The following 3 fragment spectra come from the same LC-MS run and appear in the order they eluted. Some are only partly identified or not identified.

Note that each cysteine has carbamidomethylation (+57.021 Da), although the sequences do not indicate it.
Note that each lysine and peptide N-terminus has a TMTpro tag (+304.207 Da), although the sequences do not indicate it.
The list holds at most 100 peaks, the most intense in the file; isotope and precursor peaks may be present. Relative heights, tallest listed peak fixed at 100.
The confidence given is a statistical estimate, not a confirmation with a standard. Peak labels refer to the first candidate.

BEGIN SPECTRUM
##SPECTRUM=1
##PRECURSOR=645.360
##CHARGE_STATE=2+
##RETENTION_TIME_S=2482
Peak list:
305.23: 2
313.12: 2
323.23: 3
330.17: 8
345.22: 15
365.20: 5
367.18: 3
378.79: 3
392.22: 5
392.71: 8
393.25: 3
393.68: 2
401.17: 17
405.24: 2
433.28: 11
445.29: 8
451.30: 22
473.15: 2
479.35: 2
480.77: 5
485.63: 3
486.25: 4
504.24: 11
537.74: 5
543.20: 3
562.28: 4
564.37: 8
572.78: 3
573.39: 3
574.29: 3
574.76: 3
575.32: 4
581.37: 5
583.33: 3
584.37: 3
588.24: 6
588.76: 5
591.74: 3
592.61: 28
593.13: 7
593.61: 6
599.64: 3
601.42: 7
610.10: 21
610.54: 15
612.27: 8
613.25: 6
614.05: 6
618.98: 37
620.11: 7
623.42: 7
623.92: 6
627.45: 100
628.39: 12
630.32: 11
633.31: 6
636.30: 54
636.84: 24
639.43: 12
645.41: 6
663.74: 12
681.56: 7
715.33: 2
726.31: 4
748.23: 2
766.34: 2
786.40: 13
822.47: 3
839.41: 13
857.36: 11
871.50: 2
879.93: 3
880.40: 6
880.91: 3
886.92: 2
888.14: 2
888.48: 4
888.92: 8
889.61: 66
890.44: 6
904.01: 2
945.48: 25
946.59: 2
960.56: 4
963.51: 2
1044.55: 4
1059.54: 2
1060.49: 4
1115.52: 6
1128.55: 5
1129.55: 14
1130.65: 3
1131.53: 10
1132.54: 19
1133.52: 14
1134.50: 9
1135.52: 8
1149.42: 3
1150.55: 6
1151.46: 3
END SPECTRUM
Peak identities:
- y3 +VAR, 345.22
- y8, 786.40
- y9 +A, 857.36
- b1 +Q, 433.28
- b2 +A, 504.24
- b3 +P, 601.42
- b7, 945.48
- b8 +V, 1044.55
- b9 +A, 1115.52
- y9-18, 839.41
- b2-18, 486.25
- b3-18, 583.33
- a1, 405.24
- a3, 573.39
- parent-18^2+, 636.30
- b7 isotope, 946.59
Best hit: QAPSAADVAR, probability 0.50

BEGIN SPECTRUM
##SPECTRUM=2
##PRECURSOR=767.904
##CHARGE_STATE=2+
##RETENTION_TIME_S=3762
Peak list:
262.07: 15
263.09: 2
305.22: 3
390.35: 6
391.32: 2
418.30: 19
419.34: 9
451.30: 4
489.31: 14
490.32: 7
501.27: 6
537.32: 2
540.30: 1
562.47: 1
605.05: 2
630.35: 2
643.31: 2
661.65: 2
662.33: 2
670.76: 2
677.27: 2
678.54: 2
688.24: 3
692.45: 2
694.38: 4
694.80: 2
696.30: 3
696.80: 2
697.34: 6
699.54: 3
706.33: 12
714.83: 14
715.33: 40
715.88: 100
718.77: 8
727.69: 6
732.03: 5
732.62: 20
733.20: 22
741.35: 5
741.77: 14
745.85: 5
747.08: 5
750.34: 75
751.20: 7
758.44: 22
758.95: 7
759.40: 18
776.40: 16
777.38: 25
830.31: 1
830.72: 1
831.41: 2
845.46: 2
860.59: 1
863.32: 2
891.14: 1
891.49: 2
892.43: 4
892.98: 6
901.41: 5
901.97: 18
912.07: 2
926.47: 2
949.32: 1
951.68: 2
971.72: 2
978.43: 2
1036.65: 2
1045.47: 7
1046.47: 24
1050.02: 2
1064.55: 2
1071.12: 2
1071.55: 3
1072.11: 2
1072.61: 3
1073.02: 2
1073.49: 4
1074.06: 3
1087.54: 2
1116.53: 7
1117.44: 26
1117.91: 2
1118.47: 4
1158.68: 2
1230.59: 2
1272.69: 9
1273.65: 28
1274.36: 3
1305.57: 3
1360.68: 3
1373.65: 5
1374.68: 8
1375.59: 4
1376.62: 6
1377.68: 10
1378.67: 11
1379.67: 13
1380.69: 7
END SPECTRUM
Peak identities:
- y11, 1117.44
- b1 +L, 418.30
- b8, 1045.47
- b9 +A, 1116.53
- b11 +DE, 1360.68
- a1, 390.35
- parent-18^2+, 758.95
Best hit: LDPTGGVTADER, probability 0.40; IAPGDAAWADSR as its M+1 isotope, probability 0.05
More than one peptide fits the precursor and some of the fragments.

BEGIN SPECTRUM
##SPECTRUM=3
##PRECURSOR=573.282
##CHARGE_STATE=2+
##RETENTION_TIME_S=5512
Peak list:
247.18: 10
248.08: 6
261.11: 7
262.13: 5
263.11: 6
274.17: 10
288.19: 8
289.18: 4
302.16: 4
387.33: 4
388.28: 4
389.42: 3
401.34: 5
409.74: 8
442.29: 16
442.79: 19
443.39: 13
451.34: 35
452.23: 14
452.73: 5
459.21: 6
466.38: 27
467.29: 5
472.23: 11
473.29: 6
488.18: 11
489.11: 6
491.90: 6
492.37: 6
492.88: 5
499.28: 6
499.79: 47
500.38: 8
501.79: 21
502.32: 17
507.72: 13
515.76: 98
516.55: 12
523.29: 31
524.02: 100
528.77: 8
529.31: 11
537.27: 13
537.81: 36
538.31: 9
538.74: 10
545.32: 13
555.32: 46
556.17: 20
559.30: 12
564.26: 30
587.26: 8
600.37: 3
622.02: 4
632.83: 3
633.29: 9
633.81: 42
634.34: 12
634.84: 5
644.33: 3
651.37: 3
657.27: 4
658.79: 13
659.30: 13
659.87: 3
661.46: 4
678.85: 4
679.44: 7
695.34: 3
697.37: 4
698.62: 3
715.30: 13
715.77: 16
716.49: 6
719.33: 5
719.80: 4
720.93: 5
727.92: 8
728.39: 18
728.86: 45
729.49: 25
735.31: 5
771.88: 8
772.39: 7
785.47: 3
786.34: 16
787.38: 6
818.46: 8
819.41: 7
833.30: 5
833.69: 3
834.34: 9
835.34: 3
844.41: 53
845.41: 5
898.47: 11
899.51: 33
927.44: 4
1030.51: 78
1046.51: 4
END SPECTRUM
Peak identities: -
Best hit: unidentified

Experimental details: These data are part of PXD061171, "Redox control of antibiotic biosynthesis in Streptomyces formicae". The specimen is from Streptomyces formicae. Experimental condition: material: whole-cell biomass; medium: SFM agar; time: 5 days growth. Protein cleavage by trypsin. Spectra were recorded on Orbitrap Eclipse using CID fragmentation. Fragment tolerance: 0.5 m/z.